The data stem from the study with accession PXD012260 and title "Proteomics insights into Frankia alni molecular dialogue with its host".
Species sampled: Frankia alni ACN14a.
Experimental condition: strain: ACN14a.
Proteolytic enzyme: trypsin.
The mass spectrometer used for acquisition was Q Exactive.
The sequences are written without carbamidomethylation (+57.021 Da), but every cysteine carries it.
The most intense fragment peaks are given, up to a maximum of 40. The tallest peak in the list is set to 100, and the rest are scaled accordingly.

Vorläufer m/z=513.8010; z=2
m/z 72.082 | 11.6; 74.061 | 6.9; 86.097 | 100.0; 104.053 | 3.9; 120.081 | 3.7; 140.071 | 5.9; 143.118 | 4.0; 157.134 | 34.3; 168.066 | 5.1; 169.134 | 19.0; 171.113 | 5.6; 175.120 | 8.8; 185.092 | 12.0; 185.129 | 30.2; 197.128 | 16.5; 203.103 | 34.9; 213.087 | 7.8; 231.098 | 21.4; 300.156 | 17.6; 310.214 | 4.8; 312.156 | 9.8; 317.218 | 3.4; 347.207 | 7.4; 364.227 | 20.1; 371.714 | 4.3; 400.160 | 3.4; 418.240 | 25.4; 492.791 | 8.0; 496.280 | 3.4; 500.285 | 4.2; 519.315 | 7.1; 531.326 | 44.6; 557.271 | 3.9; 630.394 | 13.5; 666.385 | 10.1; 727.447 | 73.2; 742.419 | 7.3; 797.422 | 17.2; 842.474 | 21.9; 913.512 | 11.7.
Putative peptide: IADPVLAATR
Confidence in the match: very strong, 99%
Mods: none | Elemental formula: C45H79N13O14 | Explained intensity: 77% | Cleavages seen: 8 of 9 | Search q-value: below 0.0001 | Protein: Band 7 domain-containing protein (FRAAL0512, Q0RTB4) | Location: 81-90 | Organism: Frankia alni | Observed mass: 1025.587 Da | Order not fixed by the main ion series: A8-T9
Peak assignments:
ion	m/z
Imm-V	72.08
Imm-T	74.06
Imm-L/I	86.10
a2	157.13
internal PV-CO	169.13
y1	175.12
internal DP-CO	185.09
b2	185.13
internal PV	197.13
internal DP	213.09
b3	300.16
internal PVL	310.21
internal DPV	312.16
y3	347.21
y7++	364.23
y4	418.24
b5	496.28
y5	531.33
y6	630.39
y7	727.45
y8	842.47
y9	913.51
Further peaks fit a co-eluting peptide: TEMFTTGIK [z=2] - b2 231.10, y3 317.22, y5 519.32, y6 666.39, y7 797.42